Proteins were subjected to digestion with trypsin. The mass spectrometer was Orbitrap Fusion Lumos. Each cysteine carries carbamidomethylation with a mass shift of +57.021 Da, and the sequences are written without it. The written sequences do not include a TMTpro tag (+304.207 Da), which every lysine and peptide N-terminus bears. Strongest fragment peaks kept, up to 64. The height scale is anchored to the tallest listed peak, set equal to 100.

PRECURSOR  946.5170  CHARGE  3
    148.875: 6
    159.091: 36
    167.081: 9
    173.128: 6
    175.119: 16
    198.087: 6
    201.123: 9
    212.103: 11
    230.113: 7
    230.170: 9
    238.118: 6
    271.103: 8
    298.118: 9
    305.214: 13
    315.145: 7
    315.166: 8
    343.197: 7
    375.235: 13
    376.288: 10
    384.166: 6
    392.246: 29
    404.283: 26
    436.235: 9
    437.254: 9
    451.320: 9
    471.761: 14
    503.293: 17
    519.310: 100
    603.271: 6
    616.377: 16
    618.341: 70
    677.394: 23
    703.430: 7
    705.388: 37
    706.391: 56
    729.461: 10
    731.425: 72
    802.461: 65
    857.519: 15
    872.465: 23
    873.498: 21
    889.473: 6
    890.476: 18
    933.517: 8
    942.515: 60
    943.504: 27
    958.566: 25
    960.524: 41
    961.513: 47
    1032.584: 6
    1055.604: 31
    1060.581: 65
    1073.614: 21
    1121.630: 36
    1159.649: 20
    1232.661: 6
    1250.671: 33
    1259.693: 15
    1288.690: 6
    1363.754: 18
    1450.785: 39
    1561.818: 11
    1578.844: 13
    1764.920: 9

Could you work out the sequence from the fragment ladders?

Precursor at m/z 946.5170 and 3+, hence neutral mass 2836.529 Da.

y-ion ladder, read starting at the C-terminus, from H2O plus a proton (19.018):
y1 175.119: +156.101 = R
y3 375.235: +200.116 = possibly L/I + S, or T + V (order not shown)
y4 503.293: +128.058 = Q
y5 616.377: +113.084 = L/I
y6 729.461: +113.084 = L/I
y7 857.519: +128.058 = Q
y8 958.566: +101.047 = T
y9 1121.630: +163.064 = Y
y10 1250.671: +129.041 = E
y11 1363.754: +113.083 = L/I
y12 1450.785: +87.031 = S
y13 1578.844: +128.059 = Q
y14 1764.920: +186.076 = W
The gap from the last y ion to the whole peptide (MH+) is 1072.62, which corresponds to a gap of unknown composition

b-ion series, N-terminus onward, starting at 1.007 (a proton):
b1 392.246: +391.239 = S with the terminal +304.21
b3 618.341: +226.095 = possibly E + P (order not shown)
b4 731.425: +113.084 = L/I
b5 802.461: +71.036 = A
b6 873.498: +71.037 = A
b7 960.524: +87.026 = S
b8 1073.614: +113.090 = L/I
b9 1259.693: +186.079 = W

What the steps support is S[226.095]LAASLWQSLEYTQLLQ[200.116]R; they leave the rest open. Mass does not tell L from I, so L stands for either.

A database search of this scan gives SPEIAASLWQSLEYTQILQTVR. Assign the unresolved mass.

The gap of 226.095 is PE, calculated 226.095.
The gap of 200.116 is TV, calculated 200.116.
The peptide's calculated mass is 2836.530 Da.

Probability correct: 99%
Peak identities: 159.091 [W immonium]; 173.128 [int(SL-CO)]; 175.119 [y1]; 201.123 [int(SL)]; 212.103 [int(TQ-H2O)]; 230.113 [int(TQ)]; 305.214 [whole tag]; 315.145 [int(WQ)]; 343.197 [int(TQI)]; 375.235 [y3]; 392.246 [b1]; 503.293 [y4]; 616.377 [y5]; 618.341 [b3]; 703.430 [a4]; 729.461 [y6]; 731.425 [b4]; 802.461 [b5]; 857.519 [y7]; 873.498 [b6]; 942.515 [b7-H2O]; 958.566 [y8]; 960.524 [b7]; 1055.604 [b8-H2O]; 1073.614 [b8]; 1121.630 [y9]; 1232.661 [y10-H2O]; 1250.671 [y10]; 1259.693 [b9]; 1363.754 [y11]; 1450.785 [y12]; 1561.818 [y13-NH3]; 1578.844 [y13]; 1764.920 [y14]